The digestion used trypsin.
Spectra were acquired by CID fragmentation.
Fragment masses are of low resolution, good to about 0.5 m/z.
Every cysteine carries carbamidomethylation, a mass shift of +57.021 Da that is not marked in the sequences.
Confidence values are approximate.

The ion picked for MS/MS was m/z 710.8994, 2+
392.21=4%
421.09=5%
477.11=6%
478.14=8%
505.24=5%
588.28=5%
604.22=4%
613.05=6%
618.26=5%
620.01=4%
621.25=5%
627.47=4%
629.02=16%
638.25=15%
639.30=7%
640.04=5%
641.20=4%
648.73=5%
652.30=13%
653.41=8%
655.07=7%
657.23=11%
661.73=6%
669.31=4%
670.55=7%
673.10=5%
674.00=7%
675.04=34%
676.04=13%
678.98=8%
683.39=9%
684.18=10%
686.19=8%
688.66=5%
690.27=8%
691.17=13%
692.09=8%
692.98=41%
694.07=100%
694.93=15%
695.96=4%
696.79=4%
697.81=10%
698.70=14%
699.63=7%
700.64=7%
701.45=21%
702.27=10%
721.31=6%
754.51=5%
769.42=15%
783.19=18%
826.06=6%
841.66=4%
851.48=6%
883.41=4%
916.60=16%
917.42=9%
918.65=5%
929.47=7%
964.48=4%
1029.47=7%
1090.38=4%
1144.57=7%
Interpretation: YLDIFMPPLIAK (99%)
Chemical formula: C70H109N13O16S
Explained intensity: 18%
Cleavages seen: 6 of 11
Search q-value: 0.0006
Peak annotations:
  783.19 b6
  916.60 y8
  638.25 y6
  769.42 y7
  652.30 b5
  917.42 y8+i
  1029.47 y9
  1144.57 y10
  639.30 y6+i
  505.24 b4
  1090.38 b9
  392.21 b3